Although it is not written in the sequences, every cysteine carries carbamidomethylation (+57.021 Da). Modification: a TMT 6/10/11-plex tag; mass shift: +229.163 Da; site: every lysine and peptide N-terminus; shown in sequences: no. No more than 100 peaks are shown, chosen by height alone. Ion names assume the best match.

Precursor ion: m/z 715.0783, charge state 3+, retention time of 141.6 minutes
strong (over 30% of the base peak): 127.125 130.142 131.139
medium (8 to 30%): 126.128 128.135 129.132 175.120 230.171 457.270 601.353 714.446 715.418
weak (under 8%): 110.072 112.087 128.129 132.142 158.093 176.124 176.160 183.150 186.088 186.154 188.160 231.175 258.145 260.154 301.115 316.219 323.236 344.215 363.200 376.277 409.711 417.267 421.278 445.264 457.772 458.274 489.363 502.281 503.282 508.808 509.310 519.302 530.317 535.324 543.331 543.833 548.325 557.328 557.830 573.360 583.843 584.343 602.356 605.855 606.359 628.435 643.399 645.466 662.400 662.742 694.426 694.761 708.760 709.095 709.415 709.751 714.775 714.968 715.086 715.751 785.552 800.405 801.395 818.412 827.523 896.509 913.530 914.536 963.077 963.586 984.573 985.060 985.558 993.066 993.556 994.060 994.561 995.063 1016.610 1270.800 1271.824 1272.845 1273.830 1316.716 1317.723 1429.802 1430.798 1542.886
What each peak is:
mz,ion
376.277,y1 +K
489.363,y2 +L
645.466,y3 +R
323.236,y3++
1016.610,y7
508.808,y7++
1316.716,y10 +AND
1429.802,y11 +L
1542.886,y12 +I
344.215,b1 +N
445.264,b2 +T
502.281,b3 +G
601.353,b4 +V
827.523,b6 +IL
628.435,y3-NH3
316.219,a1
417.267,a2
573.360,a4
709.415,precursor-NH3+++
715.086,precursor+++
258.145,internal TGV
301.115,internal AND
112.087,imm. R-NH3
230.171,intact tag
126.128,tag reporter
127.125,tag reporter
128.129,tag reporter
128.135,tag reporter
129.132,tag reporter
130.142,tag reporter
131.139,tag reporter
132.142,tag reporter iso1
231.175,intact tag iso1
503.282,b3 iso1
509.310,y7++ iso1
602.356,b4 iso1
709.751,precursor-NH3+++ iso1
715.418,precursor+++ iso1
715.751,precursor+++ iso2
1317.723,y10 iso1
1430.798,y11 iso1
Rank 1: NTGVILANDANADRLK (0.99)
PTMs: only the fixed ones; Elemental formula: C86[13C]8H161N25[15N]2O29; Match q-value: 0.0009; From protein: 28S rRNA (cytosine-C(5))-methyltransferase (Nop2, Q922K7); Residues: 393-408; Measured neutral mass: 2142.213 Da

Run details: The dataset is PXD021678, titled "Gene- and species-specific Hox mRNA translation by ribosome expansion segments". The sample is from Mus musculus. The study asks how a stem-loop in the 5' UTR of mouse Hoxa9 mRNA recruits ribosomes through rRNA expansion segment ES9S. RNA-protein complexes were pulled down with 4xS1m-aptamer fusion RNAs (Hoxa9 elements P3 and P4 in C3H/10T1/2 cell lysate; Hoxa9 IRES180 and an unrelated viral IRES in E11.5 embryo lysate) against an aptamer-only control, and quantified by TMT 6plex. Sample details: strain: C3H/10T1/2; material: cell lysate; extract: 4xS1m aptamer RNA pulldown, RNase A eluate. Digestion: trypsin. Spectra were acquired by HCD fragmentation; the instrument was LTQ Orbitrap Elite.